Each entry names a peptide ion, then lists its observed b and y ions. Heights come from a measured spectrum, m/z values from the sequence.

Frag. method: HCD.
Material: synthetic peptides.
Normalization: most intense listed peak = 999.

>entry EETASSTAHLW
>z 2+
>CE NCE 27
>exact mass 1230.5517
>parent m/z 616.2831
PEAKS
205.097 = 96 = y1; 259.092 = 303 = b2; 318.181 = 69 = y2; 360.140 = 96 = b3; 401.198 = 13 = y7²⁺; 431.177 = 32 = b4; 436.717 = 12 = y8²⁺; 455.240 = 171 = y3; 457.696 = 5 = b9²⁺; 487.241 = 50 = y9²⁺
514.238 = 7 = b10²⁺; 518.209 = 10 = b5; 526.277 = 115 = y4; 551.762 = 4 = y10²⁺; 605.241 = 3 = b6; 627.325 = 197 = y5; 714.357 = 494 = y6; 801.389 = 999 = y7; 872.426 = 375 = y8; 914.385 = 24 = b9
973.474 = 485 = y9; 1027.469 = 23 = b10; 1102.516 = 12 = y10
END

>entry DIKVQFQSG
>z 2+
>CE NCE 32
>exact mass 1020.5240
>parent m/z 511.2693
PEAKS
163.071 = 999 = y2; 229.118 = 290 = b2; 291.130 = 96 = y3; 292.674 = 108 = b5²⁺; 357.213 = 110 = b3; 366.208 = 55 = b6²⁺; 438.198 = 82 = y4; 456.282 = 343 = b4; 473.753 = 56 = b8²⁺; 584.340 = 874 = b5
731.409 = 390 = b6; 793.420 = 407 = y7; 859.467 = 124 = b7
END

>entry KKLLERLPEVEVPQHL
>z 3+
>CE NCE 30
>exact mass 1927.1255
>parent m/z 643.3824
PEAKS
129.102 = 748 = b2²⁺; 132.102 = 44 = y1; 242.186 = 22 = b4²⁺; 247.640 = 42 = y4²⁺; 257.197 = 227 = b2; 269.161 = 834 = y2; 370.281 = 94 = b3; 384.758 = 36 = b6²⁺; 397.219 = 41 = y3; 441.300 = 66 = b7²⁺
483.365 = 46 = b4; 494.272 = 633 = y4; 524.277 = 47 = y9²⁺; 554.348 = 84 = b9²⁺; 593.341 = 152 = y5; 603.882 = 130 = b10²⁺; 658.870 = 55 = y11²⁺; 668.403 = 403 = b11²⁺; 717.938 = 778 = b12²⁺; 722.383 = 61 = y6
723.391 = 220 = y12²⁺; 766.464 = 158 = b13²⁺; 779.933 = 416 = y13²⁺; 830.493 = 651 = b14²⁺; 836.475 = 999 = y14²⁺; 881.593 = 39 = b7; 900.523 = 445 = y15²⁺; 1047.547 = 74 = y9; 1107.688 = 22 = b9; 1206.757 = 26 = b10
1335.799 = 33 = b11; 1434.868 = 81 = b12
END

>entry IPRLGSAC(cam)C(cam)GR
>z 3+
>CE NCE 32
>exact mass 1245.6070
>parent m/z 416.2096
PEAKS
175.119 = 40 = y1; 196.589 = 2 = y3²⁺; 211.144 = 2 = b2; 232.140 = 36 = y2; 276.604 = 18 = y4²⁺; 312.123 = 2 = y5²⁺; 367.245 = 6 = b3; 392.171 = 87 = y3; 518.742 = 43 = y9²⁺; 537.351 = 9 = b5
552.202 = 86 = y4; 567.269 = 999 = y10²⁺; 623.239 = 25 = y5; 624.383 = 18 = b6; 695.420 = 13 = b7; 710.271 = 9 = y6; 767.292 = 30 = y7; 880.376 = 44 = y8
END

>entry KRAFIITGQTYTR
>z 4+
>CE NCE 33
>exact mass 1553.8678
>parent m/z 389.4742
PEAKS
175.119 = 576 = y1; 220.119 = 59 = y3²⁺; 252.158 = 40 = b4²⁺; 270.642 = 29 = y4²⁺; 276.167 = 999 = y2; 285.203 = 20 = b2; 308.700 = 283 = b5²⁺; 356.240 = 31 = b3; 365.242 = 100 = b6²⁺; 415.766 = 67 = b7²⁺
439.230 = 788 = y3; 444.277 = 166 = b8²⁺; 503.309 = 140 = b4; 508.306 = 33 = b9²⁺; 540.278 = 519 = y4; 616.393 = 360 = b5; 668.336 = 16 = y5; 729.477 = 181 = b6; 830.525 = 24 = b7; 887.546 = 44 = b8
END

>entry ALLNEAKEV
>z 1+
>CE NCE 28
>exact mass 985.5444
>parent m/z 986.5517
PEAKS
185.128 = 100 = b2; 298.213 = 73 = b3; 375.224 = 335 = y3; 412.255 = 96 = b4; 446.261 = 278 = y4; 541.298 = 376 = b5; 575.304 = 107 = y5; 612.335 = 280 = b6; 689.346 = 187 = y6; 740.430 = 207 = b7
802.430 = 234 = y7; 869.473 = 999 = b8; 915.515 = 75 = y8
END